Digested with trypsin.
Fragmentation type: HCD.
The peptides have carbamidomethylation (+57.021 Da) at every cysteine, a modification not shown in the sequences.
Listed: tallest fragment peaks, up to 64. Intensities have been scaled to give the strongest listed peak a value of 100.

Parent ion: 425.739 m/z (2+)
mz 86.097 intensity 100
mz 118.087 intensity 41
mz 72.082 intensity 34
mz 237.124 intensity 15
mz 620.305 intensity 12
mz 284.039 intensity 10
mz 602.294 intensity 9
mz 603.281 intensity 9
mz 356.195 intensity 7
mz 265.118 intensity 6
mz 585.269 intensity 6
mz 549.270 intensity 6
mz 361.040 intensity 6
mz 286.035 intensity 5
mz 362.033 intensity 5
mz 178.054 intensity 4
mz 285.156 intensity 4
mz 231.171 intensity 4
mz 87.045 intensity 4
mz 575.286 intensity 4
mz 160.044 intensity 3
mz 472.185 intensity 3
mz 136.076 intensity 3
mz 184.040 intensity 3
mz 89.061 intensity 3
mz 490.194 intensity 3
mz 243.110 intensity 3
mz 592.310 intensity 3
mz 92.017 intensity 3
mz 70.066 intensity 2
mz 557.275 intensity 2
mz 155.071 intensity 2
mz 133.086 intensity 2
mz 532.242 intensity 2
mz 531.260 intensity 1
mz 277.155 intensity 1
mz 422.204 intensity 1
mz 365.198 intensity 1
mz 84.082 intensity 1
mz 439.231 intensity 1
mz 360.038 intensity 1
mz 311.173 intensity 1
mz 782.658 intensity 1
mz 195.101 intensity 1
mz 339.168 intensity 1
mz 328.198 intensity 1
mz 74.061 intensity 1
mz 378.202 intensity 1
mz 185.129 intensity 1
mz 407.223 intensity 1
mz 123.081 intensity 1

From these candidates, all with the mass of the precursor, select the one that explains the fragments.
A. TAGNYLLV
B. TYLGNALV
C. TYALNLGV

Answer: B
Number of matched b and y ions: 3 for A, 6 for B and 2 for C.

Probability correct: 0.95
What each peak is:
* 72.082 = imm. V
* 74.061 = a1
* 86.097 = imm. L/I
* 118.087 = y1
* 136.076 = imm. Y
* 185.129 = internal-AL
* 231.171 = y2
* 237.124 = a2
* 243.110 = internal-GNA
* 265.118 = b2
* 277.155 = internal-YL
* 285.156 = internal-LGN
* 356.195 = internal-LGNA
* 378.202 = b3
* 531.260 = b5-H2O
* 532.242 = b5-NH3
* 549.270 = b5
* 592.310 = a6
* 602.294 = b6-H2O
* 603.281 = b6-NH3
* 620.305 = b6